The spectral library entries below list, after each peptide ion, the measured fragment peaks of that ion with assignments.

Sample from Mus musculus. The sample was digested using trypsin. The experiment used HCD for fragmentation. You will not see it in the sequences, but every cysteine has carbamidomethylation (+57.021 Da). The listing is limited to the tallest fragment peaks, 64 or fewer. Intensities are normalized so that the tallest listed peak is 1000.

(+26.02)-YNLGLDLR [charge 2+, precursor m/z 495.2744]
70.066	72
72.082	51
81.071	60
84.081	116
86.097	267 [imm(L/I)]
102.055	30
113.072	101
120.081	111
123.117	276
127.717	25
128.108	38
129.103	53
136.076	393 [imm(Y)]
136.087	32
143.094	149
145.049	48
146.061	53
147.045	27
147.114	32
162.077	30
162.091	357 [a1+]
166.158	31
175.119	190 [y1+]
184.134	54
190.086	36 [b1+]
201.124	28
202.107	341
207.113	94
217.097	61
226.157	33
227.140	31
245.150	41
248.139	26
253.164	25
259.181	47
261.087	70
271.177	49 [y2-NH3+]
276.135	430 [a2+]
284.187	80
284.684	113
288.203	1000 [y2+]
304.129	619 [b2+]
321.131	69
324.219	30
325.721	29
337.097	41
355.108	38
372.192	176
383.711	30
384.739	36
399.230	26
403.228	105 [y3+]
417.214	33 [b3+]
429.213	90
457.210	60 [b4-NH3+]
474.235	43 [b4+]
485.285	70
516.314	94 [y4+]
573.338	327 [y5+]
685.390	33
686.420	239 [y6+]
694.954	33
766.407	33
971.268	35
Certainty: 90%

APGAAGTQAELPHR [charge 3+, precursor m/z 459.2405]
101.071	62 [imm(Q)]
101.107	76
102.055	91 [imm(E)]
120.081	87
129.066	45
129.102	1000
130.087	57
131.118	91
136.076	48
141.102	101 [a2+]
147.113	107
155.081	89
169.097	59 [b2+]
173.092	72
173.129	55
175.119	389 [y1+]
183.077	51
197.104	77
197.165	183
199.181	65
201.087	80
201.123	72
205.118	94 [y3++]
217.080	104
218.150	72
225.159	63
226.119	75 [b3+]
242.150	97
242.186	82
246.156	62
297.157	48 [b4+]
333.187	177
355.273	49
389.252	60
393.203	53
409.230	480 [y3+]
443.246	428
443.497	407
448.215	106
450.277	132
487.295	51
488.300	99
508.253	48 [b7-H2O+]
518.293	95
519.616	80
519.955	84
522.315	147 [y4+]
560.320	66
561.299	236
562.302	328
575.644	53
575.974	63
616.344	76
617.346	160
651.357	118 [y5+]
654.325	50 [b8+]
674.380	358
675.383	817
716.409	70
722.394	125 [y6+]
786.384	54
787.476	84
788.471	515
803.411	48
Certainty: 99%